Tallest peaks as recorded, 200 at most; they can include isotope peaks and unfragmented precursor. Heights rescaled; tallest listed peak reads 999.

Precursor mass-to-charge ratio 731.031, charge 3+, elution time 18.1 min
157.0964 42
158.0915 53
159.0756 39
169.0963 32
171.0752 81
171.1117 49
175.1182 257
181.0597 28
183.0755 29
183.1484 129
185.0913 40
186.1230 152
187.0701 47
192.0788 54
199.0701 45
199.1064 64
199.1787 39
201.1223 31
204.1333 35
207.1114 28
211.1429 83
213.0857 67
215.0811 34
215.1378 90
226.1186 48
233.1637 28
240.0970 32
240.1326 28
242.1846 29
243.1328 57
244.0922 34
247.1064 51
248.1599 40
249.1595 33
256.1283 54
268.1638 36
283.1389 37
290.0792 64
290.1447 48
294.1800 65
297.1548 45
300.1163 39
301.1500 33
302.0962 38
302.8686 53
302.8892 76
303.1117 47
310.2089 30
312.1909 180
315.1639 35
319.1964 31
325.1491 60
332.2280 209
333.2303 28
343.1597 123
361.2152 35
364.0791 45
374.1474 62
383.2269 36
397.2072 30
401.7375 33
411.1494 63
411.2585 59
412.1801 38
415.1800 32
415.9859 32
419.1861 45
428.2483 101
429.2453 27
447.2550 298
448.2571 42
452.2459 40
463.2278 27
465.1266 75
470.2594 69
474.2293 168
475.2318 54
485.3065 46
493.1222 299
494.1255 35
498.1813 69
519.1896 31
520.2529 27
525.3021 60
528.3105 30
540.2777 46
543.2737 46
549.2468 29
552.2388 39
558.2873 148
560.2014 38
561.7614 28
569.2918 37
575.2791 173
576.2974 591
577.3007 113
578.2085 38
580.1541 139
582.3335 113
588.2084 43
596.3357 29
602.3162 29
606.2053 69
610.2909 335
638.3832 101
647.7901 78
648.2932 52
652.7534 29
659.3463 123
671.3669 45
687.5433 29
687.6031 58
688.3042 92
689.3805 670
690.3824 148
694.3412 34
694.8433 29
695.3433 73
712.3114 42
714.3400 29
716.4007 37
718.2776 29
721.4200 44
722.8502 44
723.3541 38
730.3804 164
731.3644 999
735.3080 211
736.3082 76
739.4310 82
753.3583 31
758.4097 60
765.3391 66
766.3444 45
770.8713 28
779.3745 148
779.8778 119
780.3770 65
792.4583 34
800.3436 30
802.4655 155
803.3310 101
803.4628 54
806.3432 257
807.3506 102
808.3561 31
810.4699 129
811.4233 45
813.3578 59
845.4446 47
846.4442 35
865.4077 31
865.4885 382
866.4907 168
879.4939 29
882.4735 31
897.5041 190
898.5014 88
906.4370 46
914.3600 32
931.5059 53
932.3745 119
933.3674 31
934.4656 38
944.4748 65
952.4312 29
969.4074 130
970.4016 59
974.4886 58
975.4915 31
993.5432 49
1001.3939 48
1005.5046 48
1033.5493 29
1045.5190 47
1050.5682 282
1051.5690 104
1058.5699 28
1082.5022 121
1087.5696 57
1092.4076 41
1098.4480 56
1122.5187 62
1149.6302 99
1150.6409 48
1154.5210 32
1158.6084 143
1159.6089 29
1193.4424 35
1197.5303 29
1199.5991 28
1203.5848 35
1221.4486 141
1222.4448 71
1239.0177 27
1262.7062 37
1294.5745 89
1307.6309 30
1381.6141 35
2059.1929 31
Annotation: 242.18 (b2); 256.13 (internal ASP); 294.18 (internal PLT-18); 297.15 (internal KGE-18); 300.12 (internal SPD); 301.15 (internal DGK); 302.10 (internal EDG); 312.19 (internal PLT); 315.16 (internal KGE); 332.23 (y3); 333.23 (y3 13C); 361.22 (b7-18^2); 364.08 (internal PDC(+47.98)); 383.23 (internal PLTA); 397.21 (internal GEPL); 401.74 (y7^2); 415.18 (internal IEDG); 428.25 (b4); 429.25 (y4-18); 447.26 (y4); 448.26 (y4 13C); 470.26 (internal PLTAS); 493.12 (internal PDC(+47.98)E); 494.13 (internal PDC(+47.98)E 13C); 525.30 (b5); 558.29 (y5-18); 576.30 (y5); 577.30 (y5 13C); 606.21 (internal PDC(+47.98)EI); 638.38 (b6); 647.79 (y11^2); 648.29 (y11^2 13C); 671.37 (y6-18); 689.38 (y6); 690.38 (y6 13C); 721.42 (b7-18); 739.43 (b7); 792.46 (b8-18); 802.47 (y7); 803.46 (y7 13C); 810.47 (b8); 879.49 (b9-18); 897.50 (b9); 898.50 (b9 13C); 931.51 (y8); 1082.50 (y9); 1197.53 (y10); 1294.57 (y11); 1381.61 (y12)
Peptide: LKGEPLTASPDC(+47.98)EIIEDGKK 90%
Modifications: trioxidation on C12; Elemental formula: C92H155N23O36S; Calculated mass: 2190.0726 Da; Matched intensity: 32%; Backbone bonds with an ion: 15 of 19; Protein: Titin (Ttn, A2ASS6); Residues: 13574-13593; Protein's organism: Mus musculus; Measured neutral mass: 2190.071 Da; Residues whose order the peaks leave open: L1-K2, G3-E4, G18-K20

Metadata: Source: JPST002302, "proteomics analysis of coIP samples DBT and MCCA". Organism(s): Mus musculus. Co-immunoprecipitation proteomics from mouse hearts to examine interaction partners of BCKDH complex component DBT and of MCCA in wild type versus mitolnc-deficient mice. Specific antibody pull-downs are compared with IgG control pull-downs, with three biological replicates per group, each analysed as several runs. Conditions of this sample: genotype: wild type; treatment: anti-MCCA antibody pull-down. Digested with trypsin. Setup: Q Exactive, HCD.